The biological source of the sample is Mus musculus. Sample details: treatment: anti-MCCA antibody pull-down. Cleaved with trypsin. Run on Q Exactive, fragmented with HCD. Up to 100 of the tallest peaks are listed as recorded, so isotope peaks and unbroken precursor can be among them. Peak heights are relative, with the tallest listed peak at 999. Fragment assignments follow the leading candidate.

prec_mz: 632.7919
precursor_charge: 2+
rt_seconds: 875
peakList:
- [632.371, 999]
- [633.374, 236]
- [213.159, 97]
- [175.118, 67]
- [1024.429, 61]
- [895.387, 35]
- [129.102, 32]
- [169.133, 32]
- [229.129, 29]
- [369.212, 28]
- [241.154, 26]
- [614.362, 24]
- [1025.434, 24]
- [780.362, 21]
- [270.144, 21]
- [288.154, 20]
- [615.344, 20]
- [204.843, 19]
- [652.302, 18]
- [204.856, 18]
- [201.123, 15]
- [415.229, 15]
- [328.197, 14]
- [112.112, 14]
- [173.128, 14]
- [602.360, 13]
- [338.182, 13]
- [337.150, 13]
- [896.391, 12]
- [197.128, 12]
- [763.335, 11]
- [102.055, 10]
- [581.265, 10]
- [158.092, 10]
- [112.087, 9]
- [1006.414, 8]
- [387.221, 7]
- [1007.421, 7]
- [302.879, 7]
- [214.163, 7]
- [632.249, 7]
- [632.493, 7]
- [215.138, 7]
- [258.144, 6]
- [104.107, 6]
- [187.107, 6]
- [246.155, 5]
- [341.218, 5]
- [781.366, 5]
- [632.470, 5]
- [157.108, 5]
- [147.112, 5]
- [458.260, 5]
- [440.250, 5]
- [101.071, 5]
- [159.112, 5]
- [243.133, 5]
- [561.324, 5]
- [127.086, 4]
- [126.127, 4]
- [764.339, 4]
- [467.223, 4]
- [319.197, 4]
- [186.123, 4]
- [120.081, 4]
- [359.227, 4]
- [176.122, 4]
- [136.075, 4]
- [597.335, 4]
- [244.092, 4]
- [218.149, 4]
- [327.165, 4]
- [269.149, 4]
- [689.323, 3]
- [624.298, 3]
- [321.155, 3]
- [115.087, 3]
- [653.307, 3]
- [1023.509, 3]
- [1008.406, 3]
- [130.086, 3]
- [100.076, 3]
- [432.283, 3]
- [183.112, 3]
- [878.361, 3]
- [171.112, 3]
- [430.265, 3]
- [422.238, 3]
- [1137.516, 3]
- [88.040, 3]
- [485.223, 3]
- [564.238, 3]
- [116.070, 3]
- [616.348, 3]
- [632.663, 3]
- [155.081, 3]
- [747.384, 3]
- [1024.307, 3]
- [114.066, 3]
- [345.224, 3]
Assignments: imm(D) = 88.040; a1 = 100.076; imm(Q) = 101.071; imm(E) = 102.055; imm(R-NH3) = 112.087; imm(Y) = 136.075; y1-H2O = 157.108; y1-NH3 = 158.092; y1 = 175.118; y1 M+1 = 176.122; a2 = 213.159; a2 M+1 = 214.163; int(LE-CO) = 215.138; b2 = 241.154; int(LE) = 243.133; int(DQ) = 244.092; y2-NH3 = 321.155; y2 = 338.182; y3 = 467.223; b4 = 485.223; y4-NH3 = 564.238; y4 = 581.265; y5 = 652.302; y5 M+1 = 653.307; y6-NH3 = 763.335; y6-NH3 M+1 = 764.339; y6 = 780.362; y6 M+1 = 781.366; y7-NH3 = 878.361; y7 = 895.387; y7 M+1 = 896.391; y8-H2O = 1006.414; y8-H2O M+1 = 1007.421; y8 = 1024.429; y8 M+1 = 1025.434; y9 = 1137.516
Possible identities: {"(+26)-TLEDQANEYR": "85%"}
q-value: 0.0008
Protein match: Myosin-6 (Myh6, Q02566)
Residues whose order the peaks leave open: none